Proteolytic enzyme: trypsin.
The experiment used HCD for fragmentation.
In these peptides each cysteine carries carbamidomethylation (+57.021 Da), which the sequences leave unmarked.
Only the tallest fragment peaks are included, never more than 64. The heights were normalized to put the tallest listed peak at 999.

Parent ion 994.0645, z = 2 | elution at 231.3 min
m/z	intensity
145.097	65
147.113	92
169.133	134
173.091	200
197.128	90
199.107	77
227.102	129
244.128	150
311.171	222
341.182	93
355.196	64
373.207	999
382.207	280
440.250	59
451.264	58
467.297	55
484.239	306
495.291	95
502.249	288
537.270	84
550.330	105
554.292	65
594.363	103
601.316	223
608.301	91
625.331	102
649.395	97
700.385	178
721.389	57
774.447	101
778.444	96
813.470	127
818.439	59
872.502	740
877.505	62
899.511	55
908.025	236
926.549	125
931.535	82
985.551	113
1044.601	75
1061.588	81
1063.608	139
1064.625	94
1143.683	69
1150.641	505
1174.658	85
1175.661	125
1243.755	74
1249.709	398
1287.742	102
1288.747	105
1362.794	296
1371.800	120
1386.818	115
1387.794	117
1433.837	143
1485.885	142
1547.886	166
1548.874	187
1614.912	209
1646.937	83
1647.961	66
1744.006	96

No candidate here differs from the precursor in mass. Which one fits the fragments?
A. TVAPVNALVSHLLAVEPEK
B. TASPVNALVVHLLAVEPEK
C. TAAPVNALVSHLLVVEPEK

TAAPVNALVSHLLVVEPEK, option C.

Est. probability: 99%
Explained peaks: 145.097: a2; 147.113: y1; 169.133: internal PV-CO; 173.091: b2; 197.128: internal PV; 199.107: internal EP-CO; 227.102: internal EP; 244.128: b3; 311.171: internal PVN; 341.182: b4; 355.196: y3-H2O; 373.207: y3; 382.207: internal APVN; 440.250: b5; 451.264: internal SHLL; 484.239: y4-H2O; 495.291: internal PVNAL; 502.249: y4; 537.270: b6-NH3; 554.292: b6; 594.363: internal PVNALV; 601.316: y5; 608.301: b7-NH3; 625.331: b7; 700.385: y6; 721.389: b8-NH3; 774.447: y14^2+; 813.470: y7; 872.502: y16^2+; 899.511: y17-NH3^2+; 908.025: y17^2+; 926.549: y8; 985.551: precursor-NH3^2+; 1061.588: b11; 1063.608: y9; 1150.641: y10; 1174.658: b12; 1249.709: y11; 1287.742: b13; 1288.747: b13 M+1; 1362.794: y12; 1386.818: b14; 1433.837: y13; 1485.885: b15; 1547.886: y14; 1614.912: b16; 1646.937: y15; 1744.006: y16